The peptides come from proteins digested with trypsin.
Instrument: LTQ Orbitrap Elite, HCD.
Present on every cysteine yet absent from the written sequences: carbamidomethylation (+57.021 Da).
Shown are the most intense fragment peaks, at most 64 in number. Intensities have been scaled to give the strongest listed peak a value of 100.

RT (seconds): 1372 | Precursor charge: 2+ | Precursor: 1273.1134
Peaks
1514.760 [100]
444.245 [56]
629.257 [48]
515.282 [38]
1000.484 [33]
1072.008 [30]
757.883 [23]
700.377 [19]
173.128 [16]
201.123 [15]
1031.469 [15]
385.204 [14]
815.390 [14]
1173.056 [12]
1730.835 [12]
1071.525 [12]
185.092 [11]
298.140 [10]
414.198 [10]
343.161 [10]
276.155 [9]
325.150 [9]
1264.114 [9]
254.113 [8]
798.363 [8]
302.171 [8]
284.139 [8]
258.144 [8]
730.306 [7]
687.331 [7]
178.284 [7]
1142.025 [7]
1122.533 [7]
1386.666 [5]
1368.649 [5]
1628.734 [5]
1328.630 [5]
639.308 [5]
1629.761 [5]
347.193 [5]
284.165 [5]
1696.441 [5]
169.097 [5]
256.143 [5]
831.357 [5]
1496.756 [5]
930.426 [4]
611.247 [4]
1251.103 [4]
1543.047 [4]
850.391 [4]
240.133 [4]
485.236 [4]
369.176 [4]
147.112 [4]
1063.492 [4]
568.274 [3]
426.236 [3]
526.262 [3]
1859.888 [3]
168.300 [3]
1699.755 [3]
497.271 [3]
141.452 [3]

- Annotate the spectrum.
  * 1514.76 = y14
* 444.25 = y4
* 629.26 = internal-PWTED
* 515.28 = y5
* 1072.01 = y19²⁺
* 757.88 = y14²⁺
* 700.38 = internal-PRLFAD
* 173.13 = a2
* 201.12 = b2
* 1031.47 = b9
* 385.20 = b4-H2O
* 815.39 = y8
* 1173.06 = y21²⁺
* 1730.84 = b15
* 298.14 = internal-PAE
* 276.16 = y2
* 1264.11 = precursor-H2O²⁺
* 798.36 = y8-NH3
* 302.17 = b3
* 284.14 = internal-PW
* 258.14 = y2-H2O
* 687.33 = y7
* 1122.53 = y20²⁺
* 347.19 = y3
* 169.10 = internal-AP
* 256.14 = internal-PW-CO
* 1496.76 = y14-H2O
* 240.13 = internal-APA
* 369.18 = internal-APAE
* 147.11 = y1
* 1063.49 = y19-NH3²⁺
* 426.24 = y4-H2O
* 1859.89 = y17
* 497.27 = y5-H2O

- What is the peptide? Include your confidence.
  TVTTPWTEDPRLFADQGDAPAEK - high, 99%

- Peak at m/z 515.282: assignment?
  Ion: y5. m/z: 515.282. Corresponds to the last 5 residues (APAEK), charge 1+.

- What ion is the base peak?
  The ion observed at m/z 1514.760 is y14. It represents the last 14 residues (PRLFADQGDAPAEK), charge 1+.